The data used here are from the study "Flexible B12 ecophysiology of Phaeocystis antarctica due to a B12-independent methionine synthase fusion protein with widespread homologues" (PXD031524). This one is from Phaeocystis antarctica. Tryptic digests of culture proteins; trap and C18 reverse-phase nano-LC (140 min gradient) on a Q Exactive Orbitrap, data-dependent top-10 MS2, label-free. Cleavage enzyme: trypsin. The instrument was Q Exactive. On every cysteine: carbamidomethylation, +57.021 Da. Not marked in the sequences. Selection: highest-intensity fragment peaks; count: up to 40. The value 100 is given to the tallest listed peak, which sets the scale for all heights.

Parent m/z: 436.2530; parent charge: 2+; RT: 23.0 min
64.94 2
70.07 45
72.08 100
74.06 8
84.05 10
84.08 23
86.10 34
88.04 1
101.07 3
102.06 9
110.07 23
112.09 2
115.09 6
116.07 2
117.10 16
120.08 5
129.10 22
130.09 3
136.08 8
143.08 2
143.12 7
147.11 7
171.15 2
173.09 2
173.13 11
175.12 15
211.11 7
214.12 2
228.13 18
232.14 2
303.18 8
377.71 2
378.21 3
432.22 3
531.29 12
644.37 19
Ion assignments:
  175.12 y1
  303.18 y2
  432.22 y3
  531.29 y4
  644.37 y5
  228.13 b2
  377.71 y6-H2O^2
  211.11 b2-NH3
  72.08 immonium V
  84.05 immonium E-H2O
  86.10 immonium L/I
  101.07 immonium Q
  102.06 immonium E
  112.09 immonium R-NH3
Peptide: VQIVEQR
Probability: 99%
Close rivals: none
Molecular formula: C37H66N12O12 | Precursor mass error: -1.0 ppm | Cleavages seen: 5 of 6 | Protein: Mg-protoporphyrin IX chelatase (chlI, G9FIB3) | Position in protein: 228-234 | Taxon: Phaeocystis antarctica